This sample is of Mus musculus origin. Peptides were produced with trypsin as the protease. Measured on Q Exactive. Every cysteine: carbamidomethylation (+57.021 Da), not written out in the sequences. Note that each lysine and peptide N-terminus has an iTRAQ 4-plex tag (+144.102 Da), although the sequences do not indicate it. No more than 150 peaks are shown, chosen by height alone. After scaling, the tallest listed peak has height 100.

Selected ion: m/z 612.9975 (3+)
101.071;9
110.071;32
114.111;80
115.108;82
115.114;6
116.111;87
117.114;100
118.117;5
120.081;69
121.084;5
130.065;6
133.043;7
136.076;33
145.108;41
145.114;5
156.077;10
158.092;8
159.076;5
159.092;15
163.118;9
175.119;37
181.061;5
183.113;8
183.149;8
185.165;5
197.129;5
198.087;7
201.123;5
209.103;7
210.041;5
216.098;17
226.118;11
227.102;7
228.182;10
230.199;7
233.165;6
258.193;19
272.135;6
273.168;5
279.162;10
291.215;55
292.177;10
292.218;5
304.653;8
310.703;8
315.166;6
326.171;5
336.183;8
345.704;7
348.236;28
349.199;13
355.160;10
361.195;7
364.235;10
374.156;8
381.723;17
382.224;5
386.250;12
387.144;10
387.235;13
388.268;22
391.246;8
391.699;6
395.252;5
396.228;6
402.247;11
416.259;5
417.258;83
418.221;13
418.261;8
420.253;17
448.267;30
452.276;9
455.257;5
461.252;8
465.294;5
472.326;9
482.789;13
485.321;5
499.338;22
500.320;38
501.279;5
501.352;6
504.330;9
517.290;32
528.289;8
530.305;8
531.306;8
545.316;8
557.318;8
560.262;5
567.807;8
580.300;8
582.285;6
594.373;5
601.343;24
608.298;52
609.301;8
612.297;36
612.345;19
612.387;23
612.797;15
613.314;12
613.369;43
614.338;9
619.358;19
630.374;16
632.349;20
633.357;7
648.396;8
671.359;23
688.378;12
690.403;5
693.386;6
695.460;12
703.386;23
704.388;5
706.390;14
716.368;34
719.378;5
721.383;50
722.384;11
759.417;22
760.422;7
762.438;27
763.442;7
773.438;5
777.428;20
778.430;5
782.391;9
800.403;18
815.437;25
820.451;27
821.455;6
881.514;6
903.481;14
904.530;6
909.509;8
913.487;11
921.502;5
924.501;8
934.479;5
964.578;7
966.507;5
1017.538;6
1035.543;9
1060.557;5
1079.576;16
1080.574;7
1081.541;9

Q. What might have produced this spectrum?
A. FVLDSAFLEGGHEK
Confidence: high

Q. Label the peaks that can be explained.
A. y1 291.215, y2 420.253, y3 557.318, y3^2 279.162, y5 671.359, y5^2 336.183, y6 800.403, y7 913.487, y8 1060.557, b1 292.177, b2 391.246, b3 504.330, b4 619.358, b5 706.390, b6 777.428, b7 924.501, y2-H2O 402.247, y6-H2O 782.391, y6-H2O^2 391.699, b4-H2O 601.343, b5-H2O 688.378, b6-H2O 759.417, immonium H 110.071, immonium F 120.081, cleaved tag 145.108, reporter ion 114.111, reporter ion 115.108, reporter ion 115.114, reporter ion 116.111, reporter ion 117.114, reporter ion M+1 118.117, immonium F M+1 121.084, y1 M+1 292.218, b6-H2O M+1 760.422, b6 M+1 778.430